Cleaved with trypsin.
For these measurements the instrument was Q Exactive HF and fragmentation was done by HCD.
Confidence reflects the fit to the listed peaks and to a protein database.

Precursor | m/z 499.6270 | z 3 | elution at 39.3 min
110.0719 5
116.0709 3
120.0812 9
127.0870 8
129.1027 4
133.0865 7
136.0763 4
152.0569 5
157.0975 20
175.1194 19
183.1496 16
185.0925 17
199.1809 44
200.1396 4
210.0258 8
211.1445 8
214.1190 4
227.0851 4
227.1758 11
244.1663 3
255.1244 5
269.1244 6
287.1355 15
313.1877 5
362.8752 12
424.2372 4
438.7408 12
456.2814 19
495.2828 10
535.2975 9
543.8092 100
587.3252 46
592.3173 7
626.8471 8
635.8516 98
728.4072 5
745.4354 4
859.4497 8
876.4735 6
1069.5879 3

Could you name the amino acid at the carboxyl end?
Arginine [R].

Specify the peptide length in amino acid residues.
The peptide is 13 residues long.

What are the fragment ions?
175.1194 y1; 745.4354 y6; 876.4735 y7; 438.7408 y7²⁺; 495.2828 y8²⁺; 543.8092 y9²⁺; 587.3252 y10²⁺; 635.8516 y11²⁺; 424.2372 y11³⁺; 227.1758 b2; 287.1355 y2-NH3; 728.4072 y6-NH3; 859.4497 y7-NH3; 1069.5879 y9-NH3; 535.2975 y9-NH3²⁺; 626.8471 y11-H2O²⁺; 199.1809 a2; 157.0975 PS-CO internal; 183.1496 LP-CO internal; 185.0925 PS internal; 211.1445 LP internal

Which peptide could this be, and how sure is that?
1. LLPSPIMATLRER 0.99